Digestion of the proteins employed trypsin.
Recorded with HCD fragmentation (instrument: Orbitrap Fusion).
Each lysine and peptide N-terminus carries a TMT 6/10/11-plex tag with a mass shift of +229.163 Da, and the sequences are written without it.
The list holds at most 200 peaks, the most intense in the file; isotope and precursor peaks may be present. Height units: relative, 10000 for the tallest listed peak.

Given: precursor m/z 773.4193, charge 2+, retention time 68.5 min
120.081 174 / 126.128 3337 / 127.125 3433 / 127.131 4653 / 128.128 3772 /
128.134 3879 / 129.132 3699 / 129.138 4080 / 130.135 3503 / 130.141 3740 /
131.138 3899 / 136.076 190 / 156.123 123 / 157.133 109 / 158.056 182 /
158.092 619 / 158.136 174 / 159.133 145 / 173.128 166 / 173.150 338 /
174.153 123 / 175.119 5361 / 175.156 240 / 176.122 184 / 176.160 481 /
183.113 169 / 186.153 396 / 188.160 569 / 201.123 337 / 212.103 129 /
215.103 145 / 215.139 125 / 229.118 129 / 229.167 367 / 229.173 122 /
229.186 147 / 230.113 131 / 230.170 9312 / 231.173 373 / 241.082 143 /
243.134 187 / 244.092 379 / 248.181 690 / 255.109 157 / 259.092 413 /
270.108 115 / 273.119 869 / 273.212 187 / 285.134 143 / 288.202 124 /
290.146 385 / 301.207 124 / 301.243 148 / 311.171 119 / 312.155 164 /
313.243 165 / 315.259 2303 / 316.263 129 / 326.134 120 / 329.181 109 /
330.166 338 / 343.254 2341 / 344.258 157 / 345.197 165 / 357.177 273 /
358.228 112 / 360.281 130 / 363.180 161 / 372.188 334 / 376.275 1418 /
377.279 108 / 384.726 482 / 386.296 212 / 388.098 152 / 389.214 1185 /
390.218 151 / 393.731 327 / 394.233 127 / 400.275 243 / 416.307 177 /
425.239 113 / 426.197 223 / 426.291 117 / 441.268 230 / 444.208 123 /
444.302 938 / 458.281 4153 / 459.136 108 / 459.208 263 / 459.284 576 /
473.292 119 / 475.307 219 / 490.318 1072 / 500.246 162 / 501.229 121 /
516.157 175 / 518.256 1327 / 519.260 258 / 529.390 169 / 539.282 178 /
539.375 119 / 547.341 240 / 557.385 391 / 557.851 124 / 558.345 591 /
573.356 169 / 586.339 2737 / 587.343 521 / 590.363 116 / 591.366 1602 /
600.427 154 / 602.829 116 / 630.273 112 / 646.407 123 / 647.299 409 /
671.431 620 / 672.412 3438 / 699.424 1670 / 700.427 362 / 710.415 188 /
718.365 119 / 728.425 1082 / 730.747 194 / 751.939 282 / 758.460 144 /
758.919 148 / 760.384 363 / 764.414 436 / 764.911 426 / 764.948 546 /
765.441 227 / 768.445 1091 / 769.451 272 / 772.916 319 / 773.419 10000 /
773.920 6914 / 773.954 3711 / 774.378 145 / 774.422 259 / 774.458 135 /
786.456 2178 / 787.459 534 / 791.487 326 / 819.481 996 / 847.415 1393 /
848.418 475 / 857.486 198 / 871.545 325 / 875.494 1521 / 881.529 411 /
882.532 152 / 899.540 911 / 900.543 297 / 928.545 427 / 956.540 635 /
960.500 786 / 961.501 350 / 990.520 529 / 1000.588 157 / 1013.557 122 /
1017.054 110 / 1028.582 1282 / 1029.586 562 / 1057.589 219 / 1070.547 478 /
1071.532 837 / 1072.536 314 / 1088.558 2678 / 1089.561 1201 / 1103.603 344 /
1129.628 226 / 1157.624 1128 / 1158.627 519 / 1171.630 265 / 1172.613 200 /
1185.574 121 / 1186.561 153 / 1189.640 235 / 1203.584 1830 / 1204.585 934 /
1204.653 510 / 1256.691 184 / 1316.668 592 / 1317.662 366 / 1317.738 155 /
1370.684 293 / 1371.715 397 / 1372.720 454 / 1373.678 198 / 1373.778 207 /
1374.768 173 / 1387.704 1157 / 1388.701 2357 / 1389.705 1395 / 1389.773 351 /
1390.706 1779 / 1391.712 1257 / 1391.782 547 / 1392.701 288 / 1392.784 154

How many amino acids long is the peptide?
11 residues.

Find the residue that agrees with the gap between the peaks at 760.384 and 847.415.
Difference 87.031, in line with serine (S) (residue mass 87.032).

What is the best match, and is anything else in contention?
IDQISIEEVDR
Match probability: 0.99

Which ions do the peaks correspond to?
p++: 773.419
tag ion: 230.170
p++ isotope: 773.920
y1: 175.119
reporter ion: 127.131
b2: 458.281
reporter ion: 129.138
reporter ion: 131.138
reporter ion: 128.134
reporter ion: 128.128
reporter ion: 130.141
reporter ion: 129.132
reporter ion: 130.135
reporter ion: 127.125
reporter ion: 126.128
b3: 586.339
y9: 1088.558
b1: 343.254
a1: 315.259
b5: 786.456
y10: 1203.584
b4: 699.424
y7: 847.415
y4: 518.256
b7: 1028.582
y9 isotope: 1089.561
y3: 389.214
b8: 1157.624
b5-H2O: 768.445
y10 isotope: 1204.585
b6: 899.540
y2-NH3: 273.119
y9-NH3: 1071.532
y8: 960.500
a4: 671.431
y1-NH3: 158.092
a3: 558.345
b2 isotope: 459.284
b7 isotope: 1029.586
b5 isotope: 787.459
b3 isotope: 587.343
b8 isotope: 1158.627
y9-H2O: 1070.547
y7 isotope: 848.418
b10 isotope: 1372.720
p-H2O++: 764.414
p-H2O++ isotope: 764.911
int(EE): 259.092
b6-H2O: 881.529
y5: 647.299
b10: 1371.715
y2: 290.146
int(DQ): 244.092
tag ion isotope: 231.173
y6: 760.384
b4 isotope: 700.427
y8 isotope: 961.501
int(SIE): 330.166
int(IS): 201.123
y3-NH3: 372.188
a6: 871.545
y9-NH3 isotope: 1072.536
b6 isotope: 900.543
int(DQI): 357.177
b5-H2O isotope: 769.451
int(SIEE): 459.208
p++ 2nd isotope: 774.422
y4 isotope: 519.260
a8: 1129.628
int(IE): 243.134
b9: 1256.691
y1 isotope: 176.122
int(IS-H2O): 183.113
int(IS-CO): 173.128
int(SIE-H2O): 312.155
y4-H2O: 500.246
b1 isotope: 344.258
a7: 1000.588
y10-NH3: 1186.561
b6-H2O isotope: 882.532
y3 isotope: 390.218
int(VD): 215.103
a5: 758.460
int(EE-H2O): 241.082
a1 isotope: 316.263
int(EV): 229.118
int(IE-CO): 215.139
int(DQIS): 444.208
y4-NH3: 501.229
y10-H2O: 1185.574
int(QIS-H2O): 311.171
y5-NH3: 630.273
int(QIS): 329.181
Likely also present: LTLDFHTNK, charge 2, m/z 773.95; its peaks: y1 376.275, b2 444.302, y2 490.318, b3 557.385, y3 591.366, b4 672.412, y4 728.425, b5 819.481, y5 875.494, b6 956.540, y6 990.520, b7 1057.589, y7 1103.603, b8 1171.630, y8 1204.653